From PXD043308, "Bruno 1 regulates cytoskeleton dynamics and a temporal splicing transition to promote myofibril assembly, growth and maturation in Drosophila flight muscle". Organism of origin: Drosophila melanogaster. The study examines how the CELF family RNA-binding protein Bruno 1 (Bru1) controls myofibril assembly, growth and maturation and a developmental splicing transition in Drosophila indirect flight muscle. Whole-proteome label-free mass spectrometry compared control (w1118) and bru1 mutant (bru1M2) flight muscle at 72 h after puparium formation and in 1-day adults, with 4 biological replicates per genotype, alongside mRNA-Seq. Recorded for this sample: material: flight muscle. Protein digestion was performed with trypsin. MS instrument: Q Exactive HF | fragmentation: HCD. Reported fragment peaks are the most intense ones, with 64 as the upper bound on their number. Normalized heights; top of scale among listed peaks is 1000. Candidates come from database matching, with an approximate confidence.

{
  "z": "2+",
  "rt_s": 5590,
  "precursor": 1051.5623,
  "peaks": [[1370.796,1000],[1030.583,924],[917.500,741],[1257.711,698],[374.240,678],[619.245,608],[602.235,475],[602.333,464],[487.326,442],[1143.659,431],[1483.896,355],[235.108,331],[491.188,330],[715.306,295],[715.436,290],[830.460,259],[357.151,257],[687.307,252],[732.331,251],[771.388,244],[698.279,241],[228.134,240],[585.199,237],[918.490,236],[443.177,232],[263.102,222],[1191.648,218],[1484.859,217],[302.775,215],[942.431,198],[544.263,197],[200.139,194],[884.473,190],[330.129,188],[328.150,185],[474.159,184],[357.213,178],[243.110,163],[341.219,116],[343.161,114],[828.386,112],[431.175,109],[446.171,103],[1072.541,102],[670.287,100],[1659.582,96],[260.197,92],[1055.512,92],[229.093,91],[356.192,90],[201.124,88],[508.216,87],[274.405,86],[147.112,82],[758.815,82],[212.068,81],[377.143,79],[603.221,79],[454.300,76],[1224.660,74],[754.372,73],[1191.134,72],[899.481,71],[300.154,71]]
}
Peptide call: DFNNQILNIISDIDINIK
Chance of being right: 0.99
Chemical formula: C93H152N24O31 | Calculated monoisotopic mass: 2101.1055 Da | Mass error: +2.1 ppm | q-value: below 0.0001
Peak annotations:
y1	147.112
LN-CO internal	200.139
IS internal	201.124
LN internal	228.134
NN internal	229.093
a2	235.108
NQ internal	243.110
y2	260.197
b2	263.102
ILN internal	341.219
DIN internal	343.161
NQI internal	356.192
NNQ internal	357.151
y3-NH3	357.213
y3	374.240
b3	377.143
SDID internal	431.175
ILNI internal	454.300
b4-NH3	474.159
y4	487.326
b4	491.188
b5	619.245
b6-NH3	715.306
y6	715.436
b6	732.331
b7-NH3	828.386
y7	830.460
y8-H2O	899.481
y8	917.500
b8-NH3	942.431
y9	1030.583
b9-NH3	1055.512
b9	1072.541
y10	1143.659
y11	1257.711
y12	1370.796
y13	1483.896